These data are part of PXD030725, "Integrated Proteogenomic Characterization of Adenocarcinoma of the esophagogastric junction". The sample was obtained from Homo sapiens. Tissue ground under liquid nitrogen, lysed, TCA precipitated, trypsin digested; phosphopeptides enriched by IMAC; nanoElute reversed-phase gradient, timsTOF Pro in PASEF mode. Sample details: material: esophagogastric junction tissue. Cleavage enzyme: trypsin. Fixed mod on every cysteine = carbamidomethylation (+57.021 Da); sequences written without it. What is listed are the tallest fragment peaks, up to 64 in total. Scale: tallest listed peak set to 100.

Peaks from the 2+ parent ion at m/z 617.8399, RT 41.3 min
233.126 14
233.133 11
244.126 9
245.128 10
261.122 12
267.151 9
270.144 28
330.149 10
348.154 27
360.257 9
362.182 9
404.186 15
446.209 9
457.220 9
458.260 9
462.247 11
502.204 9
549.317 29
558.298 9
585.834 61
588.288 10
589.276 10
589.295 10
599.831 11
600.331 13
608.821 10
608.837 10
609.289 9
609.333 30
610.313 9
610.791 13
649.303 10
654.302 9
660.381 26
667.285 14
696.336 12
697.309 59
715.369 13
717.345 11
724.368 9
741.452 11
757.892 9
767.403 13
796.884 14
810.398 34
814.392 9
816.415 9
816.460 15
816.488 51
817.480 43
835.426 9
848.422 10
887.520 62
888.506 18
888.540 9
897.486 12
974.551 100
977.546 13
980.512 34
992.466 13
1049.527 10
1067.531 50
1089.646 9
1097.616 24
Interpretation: M[Oxidation]LSAGVTEAVLK (fairly confident, 90%)
Modifications: oxidation on M1
Precursor mass error: +1.1 ppm
Intensity explained: 35%
Bonds covered: 4 of 11
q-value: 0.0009
Protein match: Rap1 GTPase-GDP dissociation stimulator 1 (RAP1GDS1, P52306)
Protein's organism: Homo sapiens
Observed mass: 1233.665 Da
Stretches of unproven order: M1-L2, G5-V6, T7-K12
Assignments: 974.551 y10, 887.520 y9, 585.834 precursor-CH4SO++, 816.488 y8, 609.333 precursor-NH3++, 348.154 b3, 660.381 y6, 261.122 b2, 233.133 a2, 741.452 y7-H2O, 608.837 precursor-H2O++, 330.149 b3-H2O